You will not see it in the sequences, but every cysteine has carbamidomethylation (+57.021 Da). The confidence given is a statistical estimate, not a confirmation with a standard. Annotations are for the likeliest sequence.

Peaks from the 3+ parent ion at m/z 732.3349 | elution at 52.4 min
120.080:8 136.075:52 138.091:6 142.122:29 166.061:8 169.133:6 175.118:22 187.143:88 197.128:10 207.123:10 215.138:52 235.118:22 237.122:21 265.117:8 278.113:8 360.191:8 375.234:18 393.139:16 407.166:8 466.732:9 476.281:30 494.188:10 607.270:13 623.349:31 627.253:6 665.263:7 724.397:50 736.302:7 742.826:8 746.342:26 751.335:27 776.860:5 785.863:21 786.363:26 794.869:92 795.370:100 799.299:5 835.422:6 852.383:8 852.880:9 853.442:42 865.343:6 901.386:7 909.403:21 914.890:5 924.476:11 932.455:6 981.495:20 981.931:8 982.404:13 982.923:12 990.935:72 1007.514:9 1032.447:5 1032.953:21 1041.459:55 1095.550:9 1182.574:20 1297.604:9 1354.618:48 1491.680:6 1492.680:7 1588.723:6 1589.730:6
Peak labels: 120.080 F immonium | 136.075 Y immonium | 175.118 y1 | 187.143 a2 | 197.128 b2-18 | 207.123 int(PH-28) | 215.138 b2 | 235.118 int(PH) | 237.122 int(TY-28) | 265.117 int(TY) | 278.113 int(YN) | 360.191 b3-18 | 375.234 y3 | 393.139 int(YND) | 407.166 int(DPHG) | 476.281 y4 | 494.188 int(TYND) | 607.270 b5 | 623.349 y5 | 724.397 y6 | 736.302 b14^2+ | 746.342 y14^2+ | 785.863 y15-18^2+ | 786.363 y15-17^2+ | 794.869 y15^2+ | 795.370 y15^2+ isotope | 835.422 y7-18 | 852.383 y16^2+ | 852.880 y16^2+ isotope | 853.442 y7 | 909.403 y17^2+ | 924.476 y8 | 981.495 y9 | 981.931 y18-18^2+ | 990.935 y18^2+ | 1032.447 y19-18^2+ | 1032.953 y19-17^2+ | 1041.459 y19^2+ | 1182.574 y11 | 1297.604 y12 | 1354.618 y13 | 1491.680 y14 | 1492.680 y14 isotope | 1588.723 y15 | 1589.730 y15 isotope
ID: ITYNDPHGDSNGAETFTSIR, probability 0.99
Modifications: none
Precursor mass error: -4.5 ppm
Cleavages seen: 17 of 19
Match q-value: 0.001
Protein match: Uncharacterized protein (NVIE_016740, A0A060HS03)
Location: 434-453
Organism: Nitrososphaera viennensis
Measured neutral mass: 2193.983 Da
Specificity: one end was not made by the enzyme

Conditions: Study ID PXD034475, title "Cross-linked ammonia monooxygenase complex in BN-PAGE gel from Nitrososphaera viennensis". The sample was prepared from Nitrososphaera viennensis EN76. Experimental condition: strain: EN76; material: membrane protein complex (ammonia monooxygenase band); treatment: DSSO cross-linking; medium: freshwater medium with ammonium chloride and pyruvate, continuous culture; extract: DDM membrane extract, BN-PAGE band 7. Protease: trypsin. These are HCD spectra acquired on Q Exactive HF.